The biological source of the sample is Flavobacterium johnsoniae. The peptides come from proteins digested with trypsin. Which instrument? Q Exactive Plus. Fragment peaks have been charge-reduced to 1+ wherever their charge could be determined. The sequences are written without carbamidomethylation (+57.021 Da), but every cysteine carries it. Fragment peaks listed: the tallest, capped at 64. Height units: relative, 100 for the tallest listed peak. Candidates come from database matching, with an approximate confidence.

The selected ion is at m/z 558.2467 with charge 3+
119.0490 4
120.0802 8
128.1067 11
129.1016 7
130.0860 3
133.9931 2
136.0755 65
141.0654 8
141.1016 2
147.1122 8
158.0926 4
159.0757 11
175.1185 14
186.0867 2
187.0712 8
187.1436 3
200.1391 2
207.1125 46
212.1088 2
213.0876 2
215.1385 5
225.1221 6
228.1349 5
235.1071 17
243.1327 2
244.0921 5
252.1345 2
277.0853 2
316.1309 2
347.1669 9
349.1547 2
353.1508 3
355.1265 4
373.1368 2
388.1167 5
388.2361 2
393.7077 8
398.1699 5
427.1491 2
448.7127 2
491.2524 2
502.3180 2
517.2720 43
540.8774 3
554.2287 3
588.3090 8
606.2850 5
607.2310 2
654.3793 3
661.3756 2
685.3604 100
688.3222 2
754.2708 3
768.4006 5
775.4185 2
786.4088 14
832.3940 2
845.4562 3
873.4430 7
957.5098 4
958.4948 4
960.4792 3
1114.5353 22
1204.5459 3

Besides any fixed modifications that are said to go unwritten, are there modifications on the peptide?
Yes, the peptide is modified: oxidation on M8.

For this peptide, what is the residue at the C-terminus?
R (arginine).

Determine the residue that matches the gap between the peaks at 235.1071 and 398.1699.
They sit 163.0628 apart, and that matches tyrosine (Y) (residue mass 163.0633).

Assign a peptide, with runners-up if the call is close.
AYYANEEM(ox)PAGLGDR, confident, 99%

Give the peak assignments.
685.36 (y7) | 136.08 (imm. Y) | 207.11 (a2) | 517.27 (y5) | 235.11 (b2) | 175.12 (y1) | 347.17 (y3) | 588.31 (y6) | 244.09 (NE internal) | 398.17 (b3) | 228.13 (GLG internal) | 768.40 (y8-CH4SO) | 355.13 (NEE-H2O internal) | 158.09 (y1-NH3) | 832.39 (y8) | 186.09 (AN internal) | 277.09 (EM(ox) internal) | 316.13 (M(ox)PA internal) | 373.14 (NEE internal)